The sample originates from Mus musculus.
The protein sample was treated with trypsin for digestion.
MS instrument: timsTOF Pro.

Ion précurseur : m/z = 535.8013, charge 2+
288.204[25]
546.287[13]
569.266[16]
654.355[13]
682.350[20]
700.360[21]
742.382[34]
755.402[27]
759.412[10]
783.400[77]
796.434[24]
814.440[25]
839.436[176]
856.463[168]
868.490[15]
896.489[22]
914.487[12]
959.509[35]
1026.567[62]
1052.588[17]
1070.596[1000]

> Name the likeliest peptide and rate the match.
TIPGREELR (confidence 99%)

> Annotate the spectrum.
y(2)+ 288.20
y(4)+ 546.29
y(6)+ 759.41
y(7)+ 856.46
b(6)+ 654.36
b(7)+ 783.40
b(8)+ 896.49
y(6)-NH3+ 742.38
y(7)-NH3+ 839.44
a(7)+ 755.40
a(8)+ 868.49
prec+ 1070.60
int. PGREE 569.27
int. PGREEL 682.35

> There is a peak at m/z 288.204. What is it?
At m/z 288.204 the ion is y(2)+, which denotes the last 2 residues (LR), charge 1+.

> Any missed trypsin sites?
The chain stayed uncut after R5, which makes 1.